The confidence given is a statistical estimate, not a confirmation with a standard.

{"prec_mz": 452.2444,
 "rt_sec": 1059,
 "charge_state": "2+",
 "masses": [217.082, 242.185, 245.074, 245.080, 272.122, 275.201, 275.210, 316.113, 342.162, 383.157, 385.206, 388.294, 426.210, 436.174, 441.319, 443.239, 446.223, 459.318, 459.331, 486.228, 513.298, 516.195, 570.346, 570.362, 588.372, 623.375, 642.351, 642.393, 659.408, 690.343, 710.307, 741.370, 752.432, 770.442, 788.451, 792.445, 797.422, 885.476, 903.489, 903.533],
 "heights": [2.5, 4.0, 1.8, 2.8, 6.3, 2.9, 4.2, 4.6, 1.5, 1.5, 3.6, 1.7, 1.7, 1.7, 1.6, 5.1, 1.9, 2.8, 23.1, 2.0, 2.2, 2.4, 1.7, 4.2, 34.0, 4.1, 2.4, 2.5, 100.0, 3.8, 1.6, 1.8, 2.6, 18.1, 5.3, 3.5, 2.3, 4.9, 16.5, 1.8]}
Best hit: DEAEALKK
Chance of being right: 99%
Runners-up: none in contention
Chemical formula: C38H66N10O15
Calculated mass: 902.4709 Da
Precursor mass error: +3.7 ppm
Explained intensity: 77%
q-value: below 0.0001
Protein match: Large ribosomal subunit protein bL12 (rplL, A0A3M7L5P5)
Neutral mass: 902.474 Da
Order not fixed by the main ion series: none
Fragment annotation:
ion	m/z
y6+	659.408
y5+	588.372
y4+	459.331
y7-H2O+	770.442
internal AEA	272.122
y7+	788.451
precursor-H2O++	443.239
b3+	316.113
y5-H2O+	570.362
y2+	275.210
internal LK	242.185
internal AEAL	385.206
y6-NH3+	642.393
a2+	217.082
b5+	516.195
b2+	245.074
y3+	388.294
y4-H2O+	441.319

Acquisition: In terms of species, the sample is from Chryseobacterium nematophagum. For digestion, trypsin was used. Acquired on timsTOF HT.